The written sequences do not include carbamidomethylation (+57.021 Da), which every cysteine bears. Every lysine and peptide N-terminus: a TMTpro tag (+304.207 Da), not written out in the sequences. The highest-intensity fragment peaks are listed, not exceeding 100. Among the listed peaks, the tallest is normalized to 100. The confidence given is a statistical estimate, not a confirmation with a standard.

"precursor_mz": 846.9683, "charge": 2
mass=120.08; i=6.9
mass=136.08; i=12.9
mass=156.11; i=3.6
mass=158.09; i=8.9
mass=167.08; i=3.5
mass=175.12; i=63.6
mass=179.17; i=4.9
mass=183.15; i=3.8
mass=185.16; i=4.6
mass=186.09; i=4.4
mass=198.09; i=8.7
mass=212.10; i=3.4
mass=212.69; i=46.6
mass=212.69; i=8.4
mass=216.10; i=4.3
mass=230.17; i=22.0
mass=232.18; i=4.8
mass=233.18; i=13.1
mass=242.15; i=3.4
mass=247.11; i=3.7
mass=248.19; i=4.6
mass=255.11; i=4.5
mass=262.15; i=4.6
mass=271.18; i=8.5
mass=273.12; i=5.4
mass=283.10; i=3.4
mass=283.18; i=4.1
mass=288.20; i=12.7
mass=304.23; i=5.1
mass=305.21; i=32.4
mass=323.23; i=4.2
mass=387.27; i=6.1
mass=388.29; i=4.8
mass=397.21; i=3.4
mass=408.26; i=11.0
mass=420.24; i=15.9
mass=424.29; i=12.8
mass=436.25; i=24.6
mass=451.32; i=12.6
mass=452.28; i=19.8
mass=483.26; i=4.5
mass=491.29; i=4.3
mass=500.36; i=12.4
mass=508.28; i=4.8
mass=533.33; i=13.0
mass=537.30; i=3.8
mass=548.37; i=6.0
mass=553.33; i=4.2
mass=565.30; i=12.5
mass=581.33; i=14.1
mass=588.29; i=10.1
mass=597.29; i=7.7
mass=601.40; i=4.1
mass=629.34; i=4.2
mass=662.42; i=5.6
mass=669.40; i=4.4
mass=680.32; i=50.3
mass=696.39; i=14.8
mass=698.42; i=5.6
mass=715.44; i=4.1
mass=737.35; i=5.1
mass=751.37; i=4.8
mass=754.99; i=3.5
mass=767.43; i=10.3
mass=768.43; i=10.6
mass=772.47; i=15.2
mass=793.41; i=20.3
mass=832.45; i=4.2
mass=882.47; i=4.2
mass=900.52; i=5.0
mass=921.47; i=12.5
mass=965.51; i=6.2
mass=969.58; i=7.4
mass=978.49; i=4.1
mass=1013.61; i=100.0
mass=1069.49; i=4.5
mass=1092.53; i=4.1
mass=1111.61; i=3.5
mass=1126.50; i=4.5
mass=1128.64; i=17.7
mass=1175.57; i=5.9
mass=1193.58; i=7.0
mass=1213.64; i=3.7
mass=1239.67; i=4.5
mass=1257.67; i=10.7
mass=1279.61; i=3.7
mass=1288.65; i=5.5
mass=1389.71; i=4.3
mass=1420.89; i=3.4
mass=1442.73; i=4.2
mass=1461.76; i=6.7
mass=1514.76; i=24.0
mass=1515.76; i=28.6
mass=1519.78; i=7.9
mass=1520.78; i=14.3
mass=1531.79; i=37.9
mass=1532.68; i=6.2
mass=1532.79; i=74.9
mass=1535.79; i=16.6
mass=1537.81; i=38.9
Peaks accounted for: 175.12 = y(1) +R, 288.20 = y(2) +I, 387.27 = y(3) +V, 500.36 = y(4) +L, 601.40 = y(5) +T, 715.44 = y(6) +N, 772.47 = y(7) +G, 900.52 = y(8) +Q, 1013.61 = y(9) +L, 1128.64 = y(10) +D, 1257.67 = y(11) +E, 629.34 = y(11)++, 436.25 = b(1) +M, 565.30 = b(2) +E, 680.32 = b(3) +D, 793.41 = b(4) +L, 921.47 = b(5) +Q, 978.49 = b(6) +G, 1092.53 = b(7) +N, 1193.58 = b(8) +T, 158.09 = y(1)-NH3, 271.18 = y(2)-NH3, 698.42 = y(6)-NH3, 1111.61 = y(10)-NH3, 1239.67 = y(11)-H2O, 1175.57 = b(8)-H2O, 1288.65 = b(9)-H2O, 408.26 = a(1), 537.30 = a(2), 255.11 = int GNT-H2O, 273.12 = int GNT, 305.21 = intact tag
Peptide matches:
#1 MEDLQGNTLVIR, probability 99%
Modified residues: only the fixed ones
Chemical formula: C66[13C]7H126N18[15N]2O23S
Monoisotopic mass: 1691.9201 Da
Mass error: +1.2 ppm
Explained intensity: 41%
Backbone bonds with an ion: 11 of 11
Observed mass: 1691.922 Da
Order not shown by the fragments: none

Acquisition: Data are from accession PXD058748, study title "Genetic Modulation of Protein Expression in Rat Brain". Sample organism: Rattus norvegicus. The sample: material: whole brain. Proteolytic enzyme: trypsin. Fragment spectra were generated by HCD and measured on Orbitrap Fusion.